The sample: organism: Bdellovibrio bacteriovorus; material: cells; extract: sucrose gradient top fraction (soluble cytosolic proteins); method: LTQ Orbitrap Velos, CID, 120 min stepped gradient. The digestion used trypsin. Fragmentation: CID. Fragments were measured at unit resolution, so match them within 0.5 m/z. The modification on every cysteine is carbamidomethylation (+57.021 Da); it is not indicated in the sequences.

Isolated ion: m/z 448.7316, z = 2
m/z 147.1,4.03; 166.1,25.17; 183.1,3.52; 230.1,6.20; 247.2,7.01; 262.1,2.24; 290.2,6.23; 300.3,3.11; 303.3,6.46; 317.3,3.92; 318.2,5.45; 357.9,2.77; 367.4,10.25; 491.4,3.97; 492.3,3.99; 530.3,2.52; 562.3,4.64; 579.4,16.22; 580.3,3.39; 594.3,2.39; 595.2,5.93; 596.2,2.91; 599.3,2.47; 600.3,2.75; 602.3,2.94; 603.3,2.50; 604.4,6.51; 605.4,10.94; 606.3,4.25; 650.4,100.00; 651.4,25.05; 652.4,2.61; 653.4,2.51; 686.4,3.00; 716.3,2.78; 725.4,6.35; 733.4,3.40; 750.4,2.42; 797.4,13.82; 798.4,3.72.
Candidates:
- VM(ox)AFEGVK (0.99)
Modified residues: oxidation on M2 | Chemical formula: C40H65N9O12S | Calculated mass: 895.4473 Da | Precursor mass error: +1.5 ppm | Share of listed intensity explained: 60% | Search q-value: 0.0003 | Source protein: diphosphomevalonate decarboxylase (B9G79_10745, A0A1Z3N960) | Protein positions: 315-322 | Protein's organism: Bdellovibrio bacteriovorus
Annotated peaks:
650.4,y6
651.4,b6
579.4,y5
797.4,y7
247.2,b2
303.3,y3
318.2,b3
562.3,y5-17
147.1,y1
798.4,y7 iso1
580.3,y5 iso1
652.4,b6 iso1
750.4,b7
594.3,b5